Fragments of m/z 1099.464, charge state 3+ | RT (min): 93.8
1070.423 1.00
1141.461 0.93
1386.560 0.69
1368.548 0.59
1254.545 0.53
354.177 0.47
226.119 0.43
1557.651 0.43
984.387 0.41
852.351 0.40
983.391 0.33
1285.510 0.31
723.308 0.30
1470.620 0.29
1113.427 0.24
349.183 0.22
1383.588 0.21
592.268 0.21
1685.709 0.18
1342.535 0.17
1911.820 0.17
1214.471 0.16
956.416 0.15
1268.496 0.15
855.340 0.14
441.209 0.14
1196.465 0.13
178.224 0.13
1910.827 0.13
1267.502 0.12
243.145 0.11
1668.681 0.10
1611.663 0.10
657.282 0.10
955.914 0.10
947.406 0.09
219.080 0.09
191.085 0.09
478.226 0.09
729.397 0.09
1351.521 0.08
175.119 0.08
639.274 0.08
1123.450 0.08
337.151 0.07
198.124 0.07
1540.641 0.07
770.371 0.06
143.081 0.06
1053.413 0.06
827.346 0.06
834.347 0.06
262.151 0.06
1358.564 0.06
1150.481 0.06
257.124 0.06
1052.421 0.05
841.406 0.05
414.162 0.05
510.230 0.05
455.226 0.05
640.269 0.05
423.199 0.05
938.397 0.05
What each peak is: 175.119 (y1+ +R); 262.151 (y2+ +S); 349.183 (y3+ +S); 478.226 (y4+ +E); 592.268 (y5+ +N); 723.308 (y6+ +M); 852.351 (y7+ +E); 983.391 (y8+ +M); 1070.423 (y9+ +S); 1141.461 (y10+ +A); 1254.545 (y11+ +L); 1383.588 (y12+ +E); 1470.620 (y13+ +S); 1557.651 (y14+ +S); 1685.709 (y15+ +Q); 1910.827 (y17+ +PQ); 955.914 (y17++); 219.080 (b2+ +SM); 855.340 (b8+); 984.387 (b9+ +E); 1113.427 (b10+ +E); 1214.471 (b11+ +T); 1285.510 (b12+ +A); 1386.560 (b13+ +T); 1611.663 (b15+ +PQ); 834.347 (y7-H2O+); 1052.421 (y9-H2O+); 1123.450 (y10-H2O+); 1668.681 (y15-NH3+); 947.406 (y17-NH3++); 1196.465 (b11-H2O+); 1267.502 (b12-H2O+); 1368.548 (b13-H2O+); 191.085 (a2+); 827.346 (a8+); 1358.564 (a13+); 198.124 (int. PQ-CO); 226.119 (int. PQ); 257.124 (int. QQ); 354.177 (int. PQQ); 441.209 (int. PQQS); 455.226 (int. TPQQ); 657.282 (int. PQQSSE); 956.416 (y17++ M+1); 1268.496 (b12-H2O+ M+1); 1911.820 (y17+ M+1)
Possible identities:
1. SMANEANHEETATPQQSSELASMEMNESSR - 99%
Mods: none
Formula: C128H206N40O56S3
Monoisotopic mass: 3295.3663 Da
Bonds covered: 22 of 29
From protein: Nuclear receptor corepressor 2 (Ncor2, Q9WU42)
Precursor neutral mass: 3295.370 Da
Residues whose order the peaks leave open: S1-M2, A3-H8, P14-Q15

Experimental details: Sample from Mus musculus. Conditions of this sample: strain: TSGFP trophoblast stem cell line; material: trophoblast stem cells; genotype: Tbl1x-3xFlag overexpression; treatment: PD0325901; dose: 3 µM; extract: anti-FLAG co-immunoprecipitation of nuclear extract, on-bead digest; method: Orbitrap Fusion Lumos. The protease here was trypsin. Which fragmentation method? HCD.